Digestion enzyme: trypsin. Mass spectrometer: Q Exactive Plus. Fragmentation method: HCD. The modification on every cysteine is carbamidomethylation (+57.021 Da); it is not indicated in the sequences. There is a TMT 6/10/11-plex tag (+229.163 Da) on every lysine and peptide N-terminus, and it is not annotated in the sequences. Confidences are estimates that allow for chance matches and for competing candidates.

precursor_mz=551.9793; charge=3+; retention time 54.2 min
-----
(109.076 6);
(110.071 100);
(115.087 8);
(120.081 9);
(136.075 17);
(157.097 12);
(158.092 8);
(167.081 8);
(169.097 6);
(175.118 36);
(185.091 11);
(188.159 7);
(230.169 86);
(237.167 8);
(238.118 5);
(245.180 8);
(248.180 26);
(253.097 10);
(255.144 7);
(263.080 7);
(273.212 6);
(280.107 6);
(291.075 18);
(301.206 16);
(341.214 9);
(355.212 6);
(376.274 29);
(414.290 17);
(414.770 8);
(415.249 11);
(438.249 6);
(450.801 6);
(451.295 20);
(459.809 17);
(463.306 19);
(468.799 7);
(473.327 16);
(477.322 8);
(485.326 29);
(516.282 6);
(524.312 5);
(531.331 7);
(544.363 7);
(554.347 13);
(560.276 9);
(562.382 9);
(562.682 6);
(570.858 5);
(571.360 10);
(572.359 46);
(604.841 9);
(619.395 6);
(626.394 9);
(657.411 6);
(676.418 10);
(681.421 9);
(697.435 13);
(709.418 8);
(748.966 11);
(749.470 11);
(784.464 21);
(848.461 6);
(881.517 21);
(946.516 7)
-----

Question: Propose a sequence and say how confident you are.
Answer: AIASHPSAALM[Oxidation]ALR (prob. 99%)

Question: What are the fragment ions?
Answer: 175.118: y1, 848.461: y8, 301.206: b1, 414.290: b2, 485.326: b3, 572.359: b4, 709.418: b5, 355.212: b5^2, 158.092: y1-NH3, 626.394: y6-CH4SO, 697.435: y7-CH4SO, 784.464: y8-CH4SO, 881.517: y9-CH4SO, 554.347: b4-H2O, 438.249: b7-H2O^2, 273.212: a1, 544.363: a4, 681.421: a5, 110.071: imm. H, 230.169: tag ion

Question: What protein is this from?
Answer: AT-rich interactive domain-containing protein 2 (Arid2, E9Q7E2), residues 1726 to 1739.